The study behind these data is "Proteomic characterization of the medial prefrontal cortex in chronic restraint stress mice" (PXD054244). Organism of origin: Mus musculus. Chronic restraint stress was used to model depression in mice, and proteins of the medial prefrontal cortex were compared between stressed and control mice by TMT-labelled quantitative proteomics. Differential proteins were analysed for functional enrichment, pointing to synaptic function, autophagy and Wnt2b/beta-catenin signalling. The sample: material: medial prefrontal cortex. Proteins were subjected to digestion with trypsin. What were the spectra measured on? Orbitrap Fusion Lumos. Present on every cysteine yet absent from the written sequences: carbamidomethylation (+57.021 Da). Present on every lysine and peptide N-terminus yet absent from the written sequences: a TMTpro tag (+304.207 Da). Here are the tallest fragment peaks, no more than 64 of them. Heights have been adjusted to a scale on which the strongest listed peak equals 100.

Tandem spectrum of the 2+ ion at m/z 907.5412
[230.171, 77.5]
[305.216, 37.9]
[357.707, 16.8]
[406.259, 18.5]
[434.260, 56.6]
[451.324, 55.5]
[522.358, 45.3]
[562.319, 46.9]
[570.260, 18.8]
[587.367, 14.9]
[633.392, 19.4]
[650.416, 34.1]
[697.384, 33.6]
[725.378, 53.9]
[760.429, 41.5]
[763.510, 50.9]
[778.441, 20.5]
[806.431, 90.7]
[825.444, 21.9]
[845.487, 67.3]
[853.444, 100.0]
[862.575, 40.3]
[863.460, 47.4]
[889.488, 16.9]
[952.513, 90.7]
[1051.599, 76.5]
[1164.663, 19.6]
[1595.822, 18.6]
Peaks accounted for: 305.216 cleaved tag | 406.259 a(1) | 434.260 b(1) | 451.324 y(1) | 522.358 y(2) | 562.319 b(2) | 633.392 y(3)-NH3 | 650.416 y(3) | 697.384 a(3) | 725.378 b(3) | 763.510 y(4) | 825.444 a(4) | 853.444 b(4) | 862.575 y(5) | 952.513 b(5) | 1164.663 b(7)
What it could be:
1. EQYQVVIQAK, 0.99
Modifications: only the fixed ones
Molecular formula: C70[13C]14H138N16[15N]4O23
Theoretical neutral mass: 1813.0595 Da
Mass error: +4.6 ppm
Intensity explained: 59%
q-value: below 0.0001
Measured neutral mass: 1813.068 Da
Residues the ladder does not order: none